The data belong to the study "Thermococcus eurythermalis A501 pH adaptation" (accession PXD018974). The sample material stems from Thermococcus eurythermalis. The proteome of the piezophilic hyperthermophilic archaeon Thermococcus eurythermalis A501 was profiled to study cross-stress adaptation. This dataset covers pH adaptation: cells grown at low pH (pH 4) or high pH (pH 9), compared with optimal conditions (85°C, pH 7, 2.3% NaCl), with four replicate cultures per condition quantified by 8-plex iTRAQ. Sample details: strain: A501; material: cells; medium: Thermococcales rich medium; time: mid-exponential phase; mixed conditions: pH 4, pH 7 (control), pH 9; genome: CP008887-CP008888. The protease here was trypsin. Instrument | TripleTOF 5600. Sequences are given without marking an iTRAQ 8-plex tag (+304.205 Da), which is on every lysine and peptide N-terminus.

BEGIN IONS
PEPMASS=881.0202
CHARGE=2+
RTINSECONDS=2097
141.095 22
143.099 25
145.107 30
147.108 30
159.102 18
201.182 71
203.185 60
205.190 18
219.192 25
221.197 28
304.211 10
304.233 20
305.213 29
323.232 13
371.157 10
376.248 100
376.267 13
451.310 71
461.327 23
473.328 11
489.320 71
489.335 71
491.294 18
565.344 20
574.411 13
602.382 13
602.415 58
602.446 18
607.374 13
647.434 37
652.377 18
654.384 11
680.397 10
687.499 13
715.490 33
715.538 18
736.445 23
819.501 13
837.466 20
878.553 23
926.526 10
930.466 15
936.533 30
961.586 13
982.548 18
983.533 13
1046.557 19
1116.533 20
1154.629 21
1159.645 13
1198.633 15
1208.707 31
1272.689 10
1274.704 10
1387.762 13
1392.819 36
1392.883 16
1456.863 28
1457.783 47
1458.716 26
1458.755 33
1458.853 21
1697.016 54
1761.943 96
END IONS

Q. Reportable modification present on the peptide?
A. Yes, it carries oxidation on M6.

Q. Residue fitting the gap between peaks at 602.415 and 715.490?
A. The gap is 113.075, which matches leucine or isoleucine (L/I), residue mass 113.084.

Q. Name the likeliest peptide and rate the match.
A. AILIYM(ox)EGVK - 0.99

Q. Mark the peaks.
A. 305.21 tag ion, 376.25 b(1), 451.31 y(1), 461.33 a(2), 489.34 b(2), 574.41 a(3), 602.42 b(3), 687.50 a(4), 715.49 b(4), 736.45 y(4), 878.55 b(5), 961.59 b(6)-CH4SO, 982.55 y(6)-CH4SO, 1046.56 y(6), 1154.63 b(7), 1159.65 y(7), 1208.71 y(8)-CH4SO, 1272.69 y(8)

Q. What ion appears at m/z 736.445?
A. m/z 736.445 is due to y(4), that is, the last 4 residues (EGVK), charge 1+.

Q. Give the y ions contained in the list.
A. y1, y4, y6, y7 and y8.